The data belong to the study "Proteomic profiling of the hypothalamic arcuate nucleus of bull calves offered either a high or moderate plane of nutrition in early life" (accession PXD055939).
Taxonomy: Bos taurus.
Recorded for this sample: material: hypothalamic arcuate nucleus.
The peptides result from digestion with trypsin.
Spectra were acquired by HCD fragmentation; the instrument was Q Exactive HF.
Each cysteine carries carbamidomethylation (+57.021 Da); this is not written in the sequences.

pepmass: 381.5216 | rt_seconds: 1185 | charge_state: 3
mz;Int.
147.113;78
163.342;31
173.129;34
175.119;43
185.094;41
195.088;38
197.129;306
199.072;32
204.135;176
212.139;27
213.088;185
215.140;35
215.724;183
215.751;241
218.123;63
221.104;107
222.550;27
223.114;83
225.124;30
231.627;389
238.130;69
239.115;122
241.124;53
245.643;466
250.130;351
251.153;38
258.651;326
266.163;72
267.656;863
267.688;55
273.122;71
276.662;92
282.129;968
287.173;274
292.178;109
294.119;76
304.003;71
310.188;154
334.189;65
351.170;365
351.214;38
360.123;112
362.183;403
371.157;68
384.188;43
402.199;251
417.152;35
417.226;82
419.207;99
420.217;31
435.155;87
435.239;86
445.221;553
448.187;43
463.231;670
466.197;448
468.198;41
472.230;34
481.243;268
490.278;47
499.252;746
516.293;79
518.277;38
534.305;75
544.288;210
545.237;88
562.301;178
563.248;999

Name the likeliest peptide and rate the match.
1. EIHTVPDM(+15.99)GK - near certain

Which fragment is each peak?
147.11 [y1], 204.14 [y2], 351.17 [y3], 466.20 [y4], 563.25 [y5], 282.13 [y5++], 481.24 [b4], 241.12 [b4++], 287.17 [y3-CH4SO], 402.20 [y4-CH4SO], 448.19 [y4-H2O], 499.25 [y5-CH4SO], 545.24 [y5-H2O], 250.13 [y5-CH4SO++], 273.12 [y5-H2O++], 225.12 [b2-H2O], 362.18 [b3-H2O], 463.23 [b4-H2O], 562.30 [b5-H2O], 215.14 [a2], 360.12 [int PDM(+15.99)], 435.24 [int HTVP]

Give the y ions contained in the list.
y1, y2, y3, y4 and y5.

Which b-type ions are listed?
b4.

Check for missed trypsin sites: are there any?
Missed sites: 0.